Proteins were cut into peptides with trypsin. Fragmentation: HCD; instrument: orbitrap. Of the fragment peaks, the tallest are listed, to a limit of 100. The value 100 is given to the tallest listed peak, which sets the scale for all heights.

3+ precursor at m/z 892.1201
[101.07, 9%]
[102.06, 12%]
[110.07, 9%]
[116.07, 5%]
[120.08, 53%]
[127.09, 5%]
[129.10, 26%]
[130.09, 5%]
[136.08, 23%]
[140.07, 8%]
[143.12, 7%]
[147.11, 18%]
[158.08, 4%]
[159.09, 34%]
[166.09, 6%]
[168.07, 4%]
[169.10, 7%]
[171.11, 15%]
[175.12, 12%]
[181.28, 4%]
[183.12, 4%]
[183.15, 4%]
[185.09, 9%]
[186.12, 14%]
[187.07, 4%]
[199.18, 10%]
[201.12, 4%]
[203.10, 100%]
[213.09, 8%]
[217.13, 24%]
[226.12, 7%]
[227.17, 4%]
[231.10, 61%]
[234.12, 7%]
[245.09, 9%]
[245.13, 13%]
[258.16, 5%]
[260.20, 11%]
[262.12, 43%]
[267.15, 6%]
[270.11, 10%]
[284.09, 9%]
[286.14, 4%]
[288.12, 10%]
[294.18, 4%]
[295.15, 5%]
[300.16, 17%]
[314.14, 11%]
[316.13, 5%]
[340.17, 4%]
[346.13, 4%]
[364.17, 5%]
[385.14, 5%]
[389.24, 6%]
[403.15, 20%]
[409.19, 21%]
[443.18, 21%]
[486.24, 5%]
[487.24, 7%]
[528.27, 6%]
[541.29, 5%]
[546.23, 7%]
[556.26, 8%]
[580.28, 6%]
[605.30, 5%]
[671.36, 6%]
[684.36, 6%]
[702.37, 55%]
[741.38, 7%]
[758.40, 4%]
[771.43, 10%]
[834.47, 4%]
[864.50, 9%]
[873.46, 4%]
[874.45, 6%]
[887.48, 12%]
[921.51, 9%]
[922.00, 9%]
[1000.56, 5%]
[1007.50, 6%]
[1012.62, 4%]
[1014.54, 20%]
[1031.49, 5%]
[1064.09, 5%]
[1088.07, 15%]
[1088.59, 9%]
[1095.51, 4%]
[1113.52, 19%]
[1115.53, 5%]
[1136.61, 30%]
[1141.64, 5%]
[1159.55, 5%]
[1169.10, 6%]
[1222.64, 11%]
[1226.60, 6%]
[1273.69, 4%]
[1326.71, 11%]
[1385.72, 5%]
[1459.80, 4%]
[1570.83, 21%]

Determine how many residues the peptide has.
A total of 23 residues.

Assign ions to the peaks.
101.07 → immonium Q
102.06 → immonium E
120.08 → immonium F
129.10 → y_1-H2O
130.09 → y_1-NH3
143.12 → internal LG-CO
147.11 → y_1
159.09 → immonium W
171.11 → internal LG
185.09 → internal PS
186.12 → internal GK
187.07 → internal EG
199.18 → internal IL-CO
203.10 → a_2
213.09 → b_2-H2O
217.13 → internal PF-CO
227.17 → internal IL
231.10 → b_2
245.13 → internal PF
260.20 → y_2
270.11 → b_3-H2O
288.12 → b_3
314.14 → internal PSE
346.13 → internal SEE
385.14 → b_4-H2O
389.24 → y_3
403.15 → b_4
443.18 → internal PSEE
546.23 → internal DPFW
556.26 → internal PSEEI
684.36 → y_6-H2O
702.37 → y_6
887.48 → y_8
921.51 → y_16^2
1000.56 → y_9
1014.54 → y_17^2
1088.07 → y_18^2
1136.61 → y_19^2

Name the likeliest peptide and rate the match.
TEGDPFWDTIRDQILGKPSEEIK (99%)

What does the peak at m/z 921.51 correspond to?
The ion y_16^2 accounts for m/z 921.51: the last 16 residues (DTIRDQILGKPSEEIK), charge 2+.

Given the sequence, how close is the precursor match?
Calculated m/z 892.1168 implies an error of +3.7 ppm.

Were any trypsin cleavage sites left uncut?
Missed cleavage count: 1; located after R11.

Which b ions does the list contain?
b2, b3 and b4.